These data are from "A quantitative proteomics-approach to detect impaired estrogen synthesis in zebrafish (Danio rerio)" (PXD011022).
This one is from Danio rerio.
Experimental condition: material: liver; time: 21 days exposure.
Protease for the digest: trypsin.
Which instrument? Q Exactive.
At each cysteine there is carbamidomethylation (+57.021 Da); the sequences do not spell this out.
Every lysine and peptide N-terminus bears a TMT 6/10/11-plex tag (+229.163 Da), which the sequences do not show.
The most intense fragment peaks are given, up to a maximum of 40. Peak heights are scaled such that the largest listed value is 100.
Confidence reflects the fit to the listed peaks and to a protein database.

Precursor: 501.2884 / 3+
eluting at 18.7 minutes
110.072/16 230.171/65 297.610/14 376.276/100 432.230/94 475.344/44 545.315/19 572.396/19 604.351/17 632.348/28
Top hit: SDLSPGSGPVK (secure)
PTMs: only the fixed ones
Theoretical neutral mass: 1500.8554 Da
Backbone bonds with an ion: 6 of 10
Precursor neutral mass: 1500.843 Da
Fragment assignments: 376.28: y1; 475.34: y2; 572.40: y3; 432.23: b2; 545.32: b3; 632.35: b4; 604.35: a4; 230.17: intact tag